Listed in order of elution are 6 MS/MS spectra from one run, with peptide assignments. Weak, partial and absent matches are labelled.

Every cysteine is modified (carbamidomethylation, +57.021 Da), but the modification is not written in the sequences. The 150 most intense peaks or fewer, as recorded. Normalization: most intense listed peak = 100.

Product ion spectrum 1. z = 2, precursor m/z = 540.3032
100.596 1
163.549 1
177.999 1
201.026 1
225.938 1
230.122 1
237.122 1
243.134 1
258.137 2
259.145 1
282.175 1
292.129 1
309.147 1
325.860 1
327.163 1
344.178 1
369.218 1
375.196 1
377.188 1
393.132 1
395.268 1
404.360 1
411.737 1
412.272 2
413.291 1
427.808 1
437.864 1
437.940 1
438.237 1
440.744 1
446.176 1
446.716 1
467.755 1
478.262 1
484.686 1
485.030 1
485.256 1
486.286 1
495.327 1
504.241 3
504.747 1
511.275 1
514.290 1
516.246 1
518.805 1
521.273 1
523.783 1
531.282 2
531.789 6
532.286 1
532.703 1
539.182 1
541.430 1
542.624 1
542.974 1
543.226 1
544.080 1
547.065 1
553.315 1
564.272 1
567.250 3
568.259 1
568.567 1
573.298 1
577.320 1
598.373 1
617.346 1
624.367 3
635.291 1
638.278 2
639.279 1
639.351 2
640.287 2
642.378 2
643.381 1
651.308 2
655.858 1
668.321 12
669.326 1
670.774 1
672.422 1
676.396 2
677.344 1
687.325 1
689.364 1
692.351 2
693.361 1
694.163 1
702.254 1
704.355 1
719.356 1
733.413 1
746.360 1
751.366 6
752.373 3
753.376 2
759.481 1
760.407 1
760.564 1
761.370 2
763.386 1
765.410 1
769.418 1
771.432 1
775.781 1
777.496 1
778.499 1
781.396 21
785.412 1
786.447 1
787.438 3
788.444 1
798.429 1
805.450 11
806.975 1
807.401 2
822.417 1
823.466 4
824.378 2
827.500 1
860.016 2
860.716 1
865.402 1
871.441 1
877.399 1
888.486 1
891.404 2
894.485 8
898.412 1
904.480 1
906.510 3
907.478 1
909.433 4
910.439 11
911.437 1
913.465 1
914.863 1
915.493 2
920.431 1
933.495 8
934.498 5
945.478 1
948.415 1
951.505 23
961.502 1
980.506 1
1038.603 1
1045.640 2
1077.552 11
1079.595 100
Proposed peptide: KGILETYQK, 0.99
Modified residues: none
Precursor mass error: -9.6 ppm
Share of listed intensity explained: 59%
Protein: AMP-dependent synthetase/ligase domain-containing protein (PDIGIT_LOCUS10253, A0A9W4XQP1)
Organism: Periconia digitata
Residues whose order the peaks leave open: E5-T6
Fragment ions: 282.175 [b3-NH3], 344.178 [int LET], 395.268 [b4-NH3], 438.237 [y3], 521.273 [y4-H2O], 531.789 [prec-NH3^2+], 532.286 [prec-NH3^2+ isotope], 624.367 [b6-H2O], 642.378 [b6], 643.381 [b6 isotope], 668.321 [y5], 669.326 [y5 isotope], 763.386 [y6-H2O], 781.396 [y6], 787.438 [b7-H2O], 788.444 [b7-H2O isotope], 805.450 [b7], 894.485 [y7], 915.493 [b8-H2O], 933.495 [b8], 934.498 [b8 isotope], 951.505 [y8], 1079.595 [prec]
Likely co-fragmented peptide: APSAIAYNDR [z=2] - 327.163 [b4], 567.250 [y4], 751.366 [y6], 909.433 [y8]

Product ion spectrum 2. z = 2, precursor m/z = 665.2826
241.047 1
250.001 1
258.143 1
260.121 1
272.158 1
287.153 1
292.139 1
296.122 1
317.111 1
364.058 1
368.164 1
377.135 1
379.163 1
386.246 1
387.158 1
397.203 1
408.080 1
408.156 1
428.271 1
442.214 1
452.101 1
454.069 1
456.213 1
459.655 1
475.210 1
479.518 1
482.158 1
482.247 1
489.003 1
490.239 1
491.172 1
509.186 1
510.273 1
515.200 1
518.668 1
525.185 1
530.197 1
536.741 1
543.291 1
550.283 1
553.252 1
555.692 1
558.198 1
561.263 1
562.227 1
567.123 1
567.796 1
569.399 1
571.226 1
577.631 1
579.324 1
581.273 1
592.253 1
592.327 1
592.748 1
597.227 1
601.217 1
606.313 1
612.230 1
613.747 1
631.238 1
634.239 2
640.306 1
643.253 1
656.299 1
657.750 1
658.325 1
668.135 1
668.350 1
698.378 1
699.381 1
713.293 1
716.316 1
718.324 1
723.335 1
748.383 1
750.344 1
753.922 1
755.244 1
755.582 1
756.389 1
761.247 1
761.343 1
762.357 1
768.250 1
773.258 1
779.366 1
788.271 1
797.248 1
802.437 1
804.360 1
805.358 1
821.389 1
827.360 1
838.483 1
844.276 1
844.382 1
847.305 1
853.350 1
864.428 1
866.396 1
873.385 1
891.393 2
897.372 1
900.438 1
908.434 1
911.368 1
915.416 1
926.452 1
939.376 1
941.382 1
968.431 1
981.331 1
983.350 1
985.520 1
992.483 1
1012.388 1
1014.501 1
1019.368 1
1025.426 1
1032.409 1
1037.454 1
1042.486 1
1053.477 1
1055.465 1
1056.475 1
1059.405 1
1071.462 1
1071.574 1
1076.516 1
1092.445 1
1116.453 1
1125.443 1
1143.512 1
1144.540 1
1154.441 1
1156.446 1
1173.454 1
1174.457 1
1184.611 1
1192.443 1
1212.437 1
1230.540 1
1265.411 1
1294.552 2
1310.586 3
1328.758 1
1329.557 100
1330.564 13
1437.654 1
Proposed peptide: not identified

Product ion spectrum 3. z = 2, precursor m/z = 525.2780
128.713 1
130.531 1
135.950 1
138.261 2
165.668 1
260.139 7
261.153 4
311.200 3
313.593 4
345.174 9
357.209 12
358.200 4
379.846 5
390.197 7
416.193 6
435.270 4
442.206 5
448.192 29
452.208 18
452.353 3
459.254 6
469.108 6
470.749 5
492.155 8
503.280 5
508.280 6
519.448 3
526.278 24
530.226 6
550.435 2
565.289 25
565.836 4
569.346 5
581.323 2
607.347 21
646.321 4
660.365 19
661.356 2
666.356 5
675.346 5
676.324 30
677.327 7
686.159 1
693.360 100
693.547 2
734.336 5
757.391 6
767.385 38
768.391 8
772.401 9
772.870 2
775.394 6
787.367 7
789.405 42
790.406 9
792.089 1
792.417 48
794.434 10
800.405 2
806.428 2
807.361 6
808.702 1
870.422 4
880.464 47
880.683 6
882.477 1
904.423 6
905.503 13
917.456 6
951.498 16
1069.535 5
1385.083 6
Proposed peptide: GSLVQGFDVK, 0.90
Modified residues: none
Precursor mass error: -13.2 ppm
Share of listed intensity explained: 35%
Protein: Uncharacterized protein (PDIGIT_LOCUS6802, A0A9W4XJC3)
Organism: Periconia digitata
Residues whose order the peaks leave open: G1-S2, F7-K10
Fragment ions: 357.209 [b4], 508.280 [y4], 565.289 [y5], 675.346 [y6-H2O], 676.324 [y6-NH3], 677.327 [y6-NH3 isotope], 693.360 [y6], 775.394 [y7-NH3], 787.367 [b8-NH3], 792.417 [y7], 905.503 [y8]

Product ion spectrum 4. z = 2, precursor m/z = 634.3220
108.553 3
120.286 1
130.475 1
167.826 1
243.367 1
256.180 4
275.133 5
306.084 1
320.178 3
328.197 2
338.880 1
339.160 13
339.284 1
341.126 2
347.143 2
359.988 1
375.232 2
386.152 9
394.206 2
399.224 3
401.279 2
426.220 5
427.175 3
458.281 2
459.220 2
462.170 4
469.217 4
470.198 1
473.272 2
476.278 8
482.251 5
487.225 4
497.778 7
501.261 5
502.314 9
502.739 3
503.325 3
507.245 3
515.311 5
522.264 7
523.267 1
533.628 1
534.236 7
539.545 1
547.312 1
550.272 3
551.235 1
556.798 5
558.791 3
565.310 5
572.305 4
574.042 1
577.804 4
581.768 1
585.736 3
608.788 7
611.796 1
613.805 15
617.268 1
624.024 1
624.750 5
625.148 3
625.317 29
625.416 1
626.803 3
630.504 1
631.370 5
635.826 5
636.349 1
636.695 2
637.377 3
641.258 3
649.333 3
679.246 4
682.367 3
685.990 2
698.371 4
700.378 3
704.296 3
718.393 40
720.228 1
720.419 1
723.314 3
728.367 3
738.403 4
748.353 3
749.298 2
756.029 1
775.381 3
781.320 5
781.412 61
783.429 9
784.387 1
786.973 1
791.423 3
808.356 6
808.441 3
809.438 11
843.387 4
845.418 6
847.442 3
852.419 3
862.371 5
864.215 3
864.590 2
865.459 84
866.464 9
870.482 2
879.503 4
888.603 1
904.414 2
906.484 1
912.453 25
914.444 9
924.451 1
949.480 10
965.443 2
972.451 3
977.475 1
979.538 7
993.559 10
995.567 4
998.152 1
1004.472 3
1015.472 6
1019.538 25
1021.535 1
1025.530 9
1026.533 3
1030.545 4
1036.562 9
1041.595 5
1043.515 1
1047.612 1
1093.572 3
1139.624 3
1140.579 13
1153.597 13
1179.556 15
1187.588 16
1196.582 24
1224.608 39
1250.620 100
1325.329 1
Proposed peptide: QNLMFSATLSR, 0.65; or something unlisted, 0.35
Fragment ions: 328.197 [a3], 339.160 [b3-NH3], 375.232 [y3], 469.217 [b4-H2O], 470.198 [b4-NH3], 476.278 [y4], 487.225 [b4], 547.312 [y5], 617.268 [b5-NH3], 625.317 [prec-H2O^2+], 704.296 [b6-NH3], 781.412 [y7], 912.453 [y8], 1025.530 [y9], 1026.533 [y9 isotope]

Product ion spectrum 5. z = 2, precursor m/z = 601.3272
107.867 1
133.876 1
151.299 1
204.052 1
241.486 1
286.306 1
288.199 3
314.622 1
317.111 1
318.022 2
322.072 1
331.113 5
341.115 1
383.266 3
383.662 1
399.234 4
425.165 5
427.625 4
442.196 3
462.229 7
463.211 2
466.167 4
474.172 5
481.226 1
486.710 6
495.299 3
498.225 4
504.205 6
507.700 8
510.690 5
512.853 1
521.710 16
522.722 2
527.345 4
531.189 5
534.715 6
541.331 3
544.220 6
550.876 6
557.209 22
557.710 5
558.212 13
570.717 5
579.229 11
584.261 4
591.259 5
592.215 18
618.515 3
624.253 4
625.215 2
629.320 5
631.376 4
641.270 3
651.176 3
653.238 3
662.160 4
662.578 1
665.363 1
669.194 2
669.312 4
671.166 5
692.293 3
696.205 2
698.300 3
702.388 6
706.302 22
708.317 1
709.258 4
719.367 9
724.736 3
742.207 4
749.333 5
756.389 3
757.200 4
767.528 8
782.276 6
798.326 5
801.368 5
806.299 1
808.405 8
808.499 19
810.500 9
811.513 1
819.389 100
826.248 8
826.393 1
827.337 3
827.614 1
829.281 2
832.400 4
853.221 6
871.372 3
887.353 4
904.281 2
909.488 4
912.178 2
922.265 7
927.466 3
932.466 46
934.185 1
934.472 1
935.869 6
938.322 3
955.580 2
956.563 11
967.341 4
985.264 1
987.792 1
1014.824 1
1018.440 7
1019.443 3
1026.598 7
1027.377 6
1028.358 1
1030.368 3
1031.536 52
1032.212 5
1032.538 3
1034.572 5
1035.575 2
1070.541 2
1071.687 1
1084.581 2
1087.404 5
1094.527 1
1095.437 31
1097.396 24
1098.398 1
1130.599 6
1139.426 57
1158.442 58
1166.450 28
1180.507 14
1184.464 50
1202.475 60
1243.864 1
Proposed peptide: unknown

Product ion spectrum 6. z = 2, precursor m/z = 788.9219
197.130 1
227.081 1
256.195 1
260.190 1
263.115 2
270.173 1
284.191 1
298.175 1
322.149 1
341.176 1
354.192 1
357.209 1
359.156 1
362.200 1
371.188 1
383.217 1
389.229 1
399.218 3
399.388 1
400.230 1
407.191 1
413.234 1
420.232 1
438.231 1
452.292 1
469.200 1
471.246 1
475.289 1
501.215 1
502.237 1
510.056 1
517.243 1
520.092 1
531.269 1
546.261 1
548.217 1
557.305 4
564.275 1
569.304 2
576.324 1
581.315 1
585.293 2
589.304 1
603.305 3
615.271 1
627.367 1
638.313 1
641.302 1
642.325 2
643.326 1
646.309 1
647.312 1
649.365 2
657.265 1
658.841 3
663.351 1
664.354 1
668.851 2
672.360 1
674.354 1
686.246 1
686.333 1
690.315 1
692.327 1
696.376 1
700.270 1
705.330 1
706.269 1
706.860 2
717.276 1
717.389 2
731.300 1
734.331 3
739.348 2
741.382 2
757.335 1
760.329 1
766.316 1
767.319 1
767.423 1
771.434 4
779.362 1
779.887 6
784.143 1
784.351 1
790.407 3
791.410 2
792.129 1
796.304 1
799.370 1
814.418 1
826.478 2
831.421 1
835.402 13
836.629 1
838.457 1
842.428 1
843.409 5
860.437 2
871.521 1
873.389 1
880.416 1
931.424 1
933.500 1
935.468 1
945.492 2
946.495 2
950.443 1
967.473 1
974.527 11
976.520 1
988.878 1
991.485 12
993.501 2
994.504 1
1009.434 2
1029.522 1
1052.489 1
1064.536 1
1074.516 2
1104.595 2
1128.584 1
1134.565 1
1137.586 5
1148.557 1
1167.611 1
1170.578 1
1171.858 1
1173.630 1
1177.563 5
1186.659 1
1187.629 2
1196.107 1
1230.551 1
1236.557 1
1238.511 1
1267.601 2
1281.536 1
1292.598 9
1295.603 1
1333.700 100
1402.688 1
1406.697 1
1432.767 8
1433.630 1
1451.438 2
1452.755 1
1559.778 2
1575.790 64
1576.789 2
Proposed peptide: GSVPVYWAEINTLK, 0.55; or something unlisted, 0.45
Fragment ions: 260.190 [y2], 341.176 [b4], 475.289 [y4], 569.304 [y9^2+], 585.293 [b6-H2O], 603.305 [b6], 658.841 [y11-NH3^2+], 771.434 [y7-NH3], 842.428 [b8-H2O], 860.437 [b8], 974.527 [y8], 1137.586 [y9], 1333.700 [y11], 1432.767 [y12]

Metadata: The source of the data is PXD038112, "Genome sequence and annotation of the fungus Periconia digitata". Sample organism: Periconia digitata. Recorded for this sample: strain: Y3 (CNCM I-4278); material: mycelium. The proteins were cleaved with trypsin. The experiment used timsTOF Pro as its mass spectrometer.